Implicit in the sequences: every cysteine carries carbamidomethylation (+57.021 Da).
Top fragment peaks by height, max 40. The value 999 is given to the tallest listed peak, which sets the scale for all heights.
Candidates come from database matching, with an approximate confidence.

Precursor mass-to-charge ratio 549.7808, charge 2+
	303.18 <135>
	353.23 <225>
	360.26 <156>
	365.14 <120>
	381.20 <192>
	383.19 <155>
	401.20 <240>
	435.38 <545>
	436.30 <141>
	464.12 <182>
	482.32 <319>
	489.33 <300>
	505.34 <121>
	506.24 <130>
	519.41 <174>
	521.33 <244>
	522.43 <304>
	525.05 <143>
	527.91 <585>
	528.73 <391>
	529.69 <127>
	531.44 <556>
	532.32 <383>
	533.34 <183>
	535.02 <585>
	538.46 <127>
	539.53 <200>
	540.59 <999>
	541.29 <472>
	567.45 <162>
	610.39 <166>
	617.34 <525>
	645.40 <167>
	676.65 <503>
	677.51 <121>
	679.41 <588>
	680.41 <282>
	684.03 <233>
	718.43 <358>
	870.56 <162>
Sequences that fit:
- (pyro)-QGLVTGAEGQR [almost certain]
Molecular formula: C45H75N15O17; Precursor error: +0.5 ppm; Cleavages seen: 5 of 10; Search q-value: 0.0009; Species: Trypanosoma brucei; Residues the ladder does not order: Q1-V4, G6-A7, Q10-R11
Peak identities:
303.18 → y2
353.23 → a4
360.26 → y3
381.20 → b4
482.32 → b5
489.33 → y4
521.33 → b6-18
540.59 → p-18^2+
610.39 → b7
617.34 → y6
718.43 → y7

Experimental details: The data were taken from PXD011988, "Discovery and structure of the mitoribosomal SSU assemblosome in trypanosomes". Sample species: Trypanosoma brucei brucei TREU927. Enzymatic digestion was performed using trypsin. MS instrument: LTQ Orbitrap Elite. Fragments were measured at unit resolution, so match them within 0.5 m/z.